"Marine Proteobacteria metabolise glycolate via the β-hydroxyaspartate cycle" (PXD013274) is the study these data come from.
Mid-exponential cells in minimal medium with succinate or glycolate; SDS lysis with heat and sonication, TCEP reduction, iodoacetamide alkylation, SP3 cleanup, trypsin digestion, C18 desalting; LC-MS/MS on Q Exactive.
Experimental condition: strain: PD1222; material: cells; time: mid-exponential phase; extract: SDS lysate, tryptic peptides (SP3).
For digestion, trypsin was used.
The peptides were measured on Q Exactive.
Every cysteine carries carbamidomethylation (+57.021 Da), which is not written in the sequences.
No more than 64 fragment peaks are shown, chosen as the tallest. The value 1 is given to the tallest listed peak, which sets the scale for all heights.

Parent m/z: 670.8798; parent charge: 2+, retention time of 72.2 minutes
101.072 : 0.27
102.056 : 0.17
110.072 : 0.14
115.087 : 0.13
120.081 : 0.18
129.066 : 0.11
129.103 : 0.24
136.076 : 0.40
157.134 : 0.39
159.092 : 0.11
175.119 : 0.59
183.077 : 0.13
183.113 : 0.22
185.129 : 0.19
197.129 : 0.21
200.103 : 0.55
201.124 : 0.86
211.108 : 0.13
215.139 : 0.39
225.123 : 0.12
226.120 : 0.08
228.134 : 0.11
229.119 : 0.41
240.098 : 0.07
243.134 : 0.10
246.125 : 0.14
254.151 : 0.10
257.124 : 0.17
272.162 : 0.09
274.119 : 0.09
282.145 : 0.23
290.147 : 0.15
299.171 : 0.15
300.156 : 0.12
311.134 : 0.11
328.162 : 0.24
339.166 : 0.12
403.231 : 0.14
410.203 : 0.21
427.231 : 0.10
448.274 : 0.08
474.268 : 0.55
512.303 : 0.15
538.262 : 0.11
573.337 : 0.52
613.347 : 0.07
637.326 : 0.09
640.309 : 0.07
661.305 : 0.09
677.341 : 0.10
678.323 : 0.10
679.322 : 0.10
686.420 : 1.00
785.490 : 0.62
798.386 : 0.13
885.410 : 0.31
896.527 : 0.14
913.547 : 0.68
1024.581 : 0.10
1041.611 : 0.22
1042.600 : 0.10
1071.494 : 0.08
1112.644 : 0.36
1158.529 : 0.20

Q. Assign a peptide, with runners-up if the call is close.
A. EVAQQVLVAIDR
Confidence in the match: 0.99

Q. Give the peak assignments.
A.
101.072  imm(Q)
102.056  a1
157.134  int. AI-CO
175.119  y1
185.129  int. AI
200.103  int. AQ
201.124  a2
211.108  b2-H2O
228.134  int. QV
229.119  b2
257.124  int. QQ
272.162  a3
282.145  b3-H2O
290.147  y2
299.171  int. VAQ
300.156  b3
328.162  int. AQQ
403.231  y3
410.203  b4-H2O
427.231  int. VAQQ
448.274  y8-H2O 2+
474.268  y4
512.303  y9-H2O 2+
538.262  b5-H2O
573.337  y5
637.326  b6-H2O
686.420  y6
785.490  y7
896.527  y8-NH3
913.547  y8
1024.581  y9-NH3
1041.611  y9
1112.644  y10

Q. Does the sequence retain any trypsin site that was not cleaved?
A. It has none.

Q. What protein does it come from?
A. NAD-dependent epimerase/dehydratase (Pden_0492, A1AZB0), residues 223 to 234.